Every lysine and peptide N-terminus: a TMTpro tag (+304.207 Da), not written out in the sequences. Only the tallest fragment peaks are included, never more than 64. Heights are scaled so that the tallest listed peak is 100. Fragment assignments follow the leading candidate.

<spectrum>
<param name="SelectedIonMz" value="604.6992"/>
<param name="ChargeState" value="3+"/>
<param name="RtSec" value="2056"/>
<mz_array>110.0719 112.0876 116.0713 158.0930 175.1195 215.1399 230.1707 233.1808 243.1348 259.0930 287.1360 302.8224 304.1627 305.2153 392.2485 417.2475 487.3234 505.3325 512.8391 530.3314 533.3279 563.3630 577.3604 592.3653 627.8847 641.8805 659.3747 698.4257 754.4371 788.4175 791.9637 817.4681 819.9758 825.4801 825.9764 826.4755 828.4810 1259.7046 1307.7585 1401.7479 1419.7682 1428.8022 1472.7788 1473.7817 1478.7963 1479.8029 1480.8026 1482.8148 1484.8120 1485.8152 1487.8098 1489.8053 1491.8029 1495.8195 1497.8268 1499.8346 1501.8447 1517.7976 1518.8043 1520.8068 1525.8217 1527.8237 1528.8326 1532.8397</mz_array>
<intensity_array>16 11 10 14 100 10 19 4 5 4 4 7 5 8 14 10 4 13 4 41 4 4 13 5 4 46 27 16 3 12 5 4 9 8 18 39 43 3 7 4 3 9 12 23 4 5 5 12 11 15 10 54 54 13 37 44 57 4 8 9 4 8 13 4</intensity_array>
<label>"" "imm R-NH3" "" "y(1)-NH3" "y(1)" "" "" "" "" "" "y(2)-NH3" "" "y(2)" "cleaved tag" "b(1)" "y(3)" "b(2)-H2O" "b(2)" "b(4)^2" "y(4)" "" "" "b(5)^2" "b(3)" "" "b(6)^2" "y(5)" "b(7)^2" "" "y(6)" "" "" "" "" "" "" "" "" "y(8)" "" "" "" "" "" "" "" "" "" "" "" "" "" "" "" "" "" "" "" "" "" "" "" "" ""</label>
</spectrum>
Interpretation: SISKEEILER - 0.99
Modifications: only the fixed ones
Precursor mass error: +6.0 ppm
Backbone bonds with an ion: 9 of 9
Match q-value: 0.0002
Organism: Mus musculus
Observed mass: 1811.076 Da

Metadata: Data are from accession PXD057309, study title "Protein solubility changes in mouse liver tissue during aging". organism=Mus musculus. Experimental condition: run type: fraction series; material: liver; fraction: 40. Protein digestion was performed with trypsin. Fragmentation: HCD; instrument: Orbitrap Exploris 480.